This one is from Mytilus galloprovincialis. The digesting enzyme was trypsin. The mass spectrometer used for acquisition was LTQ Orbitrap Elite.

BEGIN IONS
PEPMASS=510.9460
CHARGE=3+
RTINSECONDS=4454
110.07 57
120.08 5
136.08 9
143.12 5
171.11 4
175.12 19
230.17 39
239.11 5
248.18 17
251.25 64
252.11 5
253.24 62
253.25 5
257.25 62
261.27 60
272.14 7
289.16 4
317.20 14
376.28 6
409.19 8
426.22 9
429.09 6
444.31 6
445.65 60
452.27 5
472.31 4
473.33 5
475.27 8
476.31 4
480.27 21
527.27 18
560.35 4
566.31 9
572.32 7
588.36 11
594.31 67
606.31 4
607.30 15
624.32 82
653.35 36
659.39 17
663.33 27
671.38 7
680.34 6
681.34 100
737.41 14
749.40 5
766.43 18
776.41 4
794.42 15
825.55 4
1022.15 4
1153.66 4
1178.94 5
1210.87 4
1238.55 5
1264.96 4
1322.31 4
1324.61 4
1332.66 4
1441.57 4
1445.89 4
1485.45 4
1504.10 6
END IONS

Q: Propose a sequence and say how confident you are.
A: (+229.16)-SYNSILPTHNR, 99%

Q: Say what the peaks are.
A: y1 175.12; y2 289.16; y3 426.22; y4 527.27; y5 624.32; y6 737.41; b1 317.20; b2 480.27; b3 594.31; b4 681.34; b5 794.42; y2-17 272.14; y3-17 409.19; y5-18 606.31; y5-17 607.30; b4-18 663.33; b5-18 776.41; a2 452.27; a3 566.31; a4 653.35; a5 766.43; int(TH) 239.11; int(HN) 252.11; immonium H 110.07; immonium Y 136.08; whole tag 230.17

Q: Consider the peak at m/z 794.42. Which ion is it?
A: The peak at m/z 794.42 is b5: the first 5 residues (SYNSI), charge 1+.